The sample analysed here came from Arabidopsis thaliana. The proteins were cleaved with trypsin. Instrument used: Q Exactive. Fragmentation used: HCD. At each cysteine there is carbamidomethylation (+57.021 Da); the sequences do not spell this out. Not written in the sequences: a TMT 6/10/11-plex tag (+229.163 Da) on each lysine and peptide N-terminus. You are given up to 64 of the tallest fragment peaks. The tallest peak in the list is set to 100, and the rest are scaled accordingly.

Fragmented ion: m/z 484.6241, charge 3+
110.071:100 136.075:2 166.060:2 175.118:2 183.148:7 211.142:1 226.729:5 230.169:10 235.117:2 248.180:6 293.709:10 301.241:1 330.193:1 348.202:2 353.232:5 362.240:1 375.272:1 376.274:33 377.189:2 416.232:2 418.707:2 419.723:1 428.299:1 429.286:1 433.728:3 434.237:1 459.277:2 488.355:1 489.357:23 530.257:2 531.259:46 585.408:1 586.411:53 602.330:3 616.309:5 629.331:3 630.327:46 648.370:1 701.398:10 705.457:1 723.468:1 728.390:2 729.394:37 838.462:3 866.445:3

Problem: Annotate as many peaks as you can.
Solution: 110.071 = imm(H) | 183.148 = PL-CO internal | 211.142 = PL internal | 230.169 = cleaved tag | 235.117 = HP internal | 293.709 = y3++ | 348.202 = HPL internal | 362.240 = y4++ | 376.274 = y1+ | 416.232 = b2+ | 433.728 = b6++ | 434.237 = b6++ M+1 | 489.357 = y2+ | 531.259 = b3+ | 586.411 = y3+ | 602.330 = a4+ | 630.327 = b4+ | 701.398 = a5+ | 705.457 = y4-H2O+ | 723.468 = y4+ | 729.394 = b5+ | 838.462 = a6+ | 866.445 = b6+

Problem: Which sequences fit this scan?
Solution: GEDVVHPLK
Confidence in the match: 99%
Other possibilities: -

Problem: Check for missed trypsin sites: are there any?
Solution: Missed sites: 0.

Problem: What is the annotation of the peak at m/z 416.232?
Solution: Peak at m/z 416.232, assigned b2+: the first 2 residues (GE), charge 1+.

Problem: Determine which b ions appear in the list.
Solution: b2, b3, b4, b5 and b6.